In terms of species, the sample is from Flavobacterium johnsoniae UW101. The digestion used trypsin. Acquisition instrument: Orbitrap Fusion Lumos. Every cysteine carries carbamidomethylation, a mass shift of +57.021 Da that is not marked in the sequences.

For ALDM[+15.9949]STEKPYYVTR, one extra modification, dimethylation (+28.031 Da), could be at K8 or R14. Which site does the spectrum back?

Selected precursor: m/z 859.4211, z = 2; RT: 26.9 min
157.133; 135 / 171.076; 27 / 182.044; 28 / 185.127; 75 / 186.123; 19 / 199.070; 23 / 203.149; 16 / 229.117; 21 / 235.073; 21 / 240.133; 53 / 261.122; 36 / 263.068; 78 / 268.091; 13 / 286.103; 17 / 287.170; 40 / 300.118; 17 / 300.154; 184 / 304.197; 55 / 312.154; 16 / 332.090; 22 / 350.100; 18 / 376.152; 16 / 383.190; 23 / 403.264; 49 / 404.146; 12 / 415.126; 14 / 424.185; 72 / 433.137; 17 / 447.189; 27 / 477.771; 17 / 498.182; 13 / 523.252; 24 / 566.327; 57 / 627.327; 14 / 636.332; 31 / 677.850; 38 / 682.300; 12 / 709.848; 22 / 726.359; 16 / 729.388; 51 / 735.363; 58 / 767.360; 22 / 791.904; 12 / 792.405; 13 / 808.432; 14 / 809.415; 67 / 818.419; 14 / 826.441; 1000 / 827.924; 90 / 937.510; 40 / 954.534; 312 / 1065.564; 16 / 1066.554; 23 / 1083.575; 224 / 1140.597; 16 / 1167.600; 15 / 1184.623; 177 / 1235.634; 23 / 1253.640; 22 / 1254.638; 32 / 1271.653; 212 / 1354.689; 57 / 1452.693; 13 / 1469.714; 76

The modified site is R14, giving ALDM[+15.9949]STEKPYYVTR[+28.0313]. R14 fits y2+ at 304.197, y4+ at 566.327 and y6+ at 826.441; the alternative, K8, fails to.

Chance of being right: 90%
Assignments:
* 157.133 = a2+
* 185.127 = b2+
* 186.123 = y1-NH3+
* 203.149 = y1+
* 229.117 = int(LD)
* 235.073 = int(M[+15.9949]S)
* 261.122 = int(PY)
* 263.068 = int(DM[+15.9949])
* 287.170 = y2-NH3+
* 300.154 = b3+
* 304.197 = y2+
* 332.090 = int(DM[+15.9949]S-H2O)
* 350.100 = int(DM[+15.9949]S)
* 376.152 = int(LDM[+15.9949])
* 383.190 = b4-CH4SO+
* 403.264 = y3+
* 424.185 = int(PYY)
* 447.189 = b4+
* 477.771 = y7++
* 523.252 = int(PYYV)
* 566.327 = y4+
* 627.327 = y10-H2O++
* 636.332 = y10++
* 677.850 = y11-CH4SO++
* 709.848 = y11++
* 729.388 = y5+
* 735.363 = y12-CH4SO++
* 767.360 = y12++
* 808.432 = y6-H2O+
* 809.415 = y6-NH3+
* 826.441 = y6+
* 937.510 = y7-NH3+
* 954.534 = y7+
* 1065.564 = y8-H2O+
* 1066.554 = y8-NH3+
* 1083.575 = y8+
* 1167.600 = y9-NH3+
* 1184.623 = y9+
* 1253.640 = y10-H2O+
* 1254.638 = y10-NH3+
* 1271.653 = y10+
* 1354.689 = y11-CH4SO+
* 1469.714 = y12-CH4SO+